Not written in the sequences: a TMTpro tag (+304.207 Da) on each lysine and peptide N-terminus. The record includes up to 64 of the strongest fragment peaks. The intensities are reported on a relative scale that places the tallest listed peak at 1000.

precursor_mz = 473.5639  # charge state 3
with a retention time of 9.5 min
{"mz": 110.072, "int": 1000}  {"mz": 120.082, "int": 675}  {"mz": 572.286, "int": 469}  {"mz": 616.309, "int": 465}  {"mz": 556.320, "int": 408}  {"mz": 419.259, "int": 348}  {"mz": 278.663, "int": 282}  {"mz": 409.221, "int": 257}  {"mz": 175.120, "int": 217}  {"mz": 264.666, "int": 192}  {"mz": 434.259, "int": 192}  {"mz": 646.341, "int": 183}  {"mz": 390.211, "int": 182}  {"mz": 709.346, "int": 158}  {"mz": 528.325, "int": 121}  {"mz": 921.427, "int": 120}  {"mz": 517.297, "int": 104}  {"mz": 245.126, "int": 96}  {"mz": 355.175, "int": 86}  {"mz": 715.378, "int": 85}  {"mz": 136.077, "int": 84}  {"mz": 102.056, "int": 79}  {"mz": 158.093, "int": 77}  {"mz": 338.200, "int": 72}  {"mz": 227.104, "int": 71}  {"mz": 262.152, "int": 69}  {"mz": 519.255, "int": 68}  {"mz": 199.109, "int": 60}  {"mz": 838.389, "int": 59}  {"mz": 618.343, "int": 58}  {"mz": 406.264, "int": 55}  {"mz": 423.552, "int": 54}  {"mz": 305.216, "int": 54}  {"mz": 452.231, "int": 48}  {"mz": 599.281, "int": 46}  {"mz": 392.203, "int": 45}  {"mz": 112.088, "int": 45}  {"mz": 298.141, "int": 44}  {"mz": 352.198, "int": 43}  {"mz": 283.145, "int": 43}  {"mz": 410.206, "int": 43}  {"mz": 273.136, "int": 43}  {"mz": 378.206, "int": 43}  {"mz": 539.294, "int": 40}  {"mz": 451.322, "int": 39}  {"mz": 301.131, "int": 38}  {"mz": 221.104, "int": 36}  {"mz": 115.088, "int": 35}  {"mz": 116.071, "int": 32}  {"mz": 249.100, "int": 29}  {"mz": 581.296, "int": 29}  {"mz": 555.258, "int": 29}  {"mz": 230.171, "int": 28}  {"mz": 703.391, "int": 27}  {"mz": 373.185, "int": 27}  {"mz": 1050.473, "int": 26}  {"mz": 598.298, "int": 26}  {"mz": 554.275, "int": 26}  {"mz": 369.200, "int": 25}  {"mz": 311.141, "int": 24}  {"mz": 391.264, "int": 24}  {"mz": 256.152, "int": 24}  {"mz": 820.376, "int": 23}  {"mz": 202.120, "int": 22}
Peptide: EM[+15.9949]EHYFSR
Chance of being right: 99%
Modified residues: oxidation on M2; Formula: C56[13C]7H92N14[15N]2O19S; Error: +5.5 ppm; Bond coverage: 7 of 7; Protein: Phosphoacetylglucosamine mutase (Pgm3, Q9CYR6); Location: 223-230; Neutral mass: 1417.670 Da; Order taken from the database: none
Peak labels: 175.120 y_1+, 262.152 y_2+, 409.221 y_3+, 572.286 y_4+, 709.346 y_5+, 355.175 y_5++, 838.389 y_6+, 434.259 b_1+, 581.296 b_2+, 158.093 y_1-NH3+, 245.126 y_2-NH3+, 554.275 y_4-H2O+, 555.258 y_4-NH3+, 820.376 y_6-H2O+, 921.427 y_7-CH4SO+, 517.297 b_2-CH4SO+, 646.341 b_3-CH4SO+, 406.264 a_1+, 452.231 precursor-CH4SO+++, 273.136 internal HY-CO, 283.145 internal YF-CO, 301.131 internal HY, 311.141 internal YF, 102.056 immonium E, 110.072 immonium H, 112.088 immonium R-NH3, 120.082 immonium F, 136.077 immonium Y, 305.216 cleaved tag

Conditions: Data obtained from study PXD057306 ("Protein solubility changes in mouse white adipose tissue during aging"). Source species: Mus musculus. Sample details: run type: fraction series; material: white adipose tissue; fraction: basic pH reverse phase fraction 26. The peptides result from digestion with trypsin. Which instrument and fragmentation? Q Exactive HF and HCD.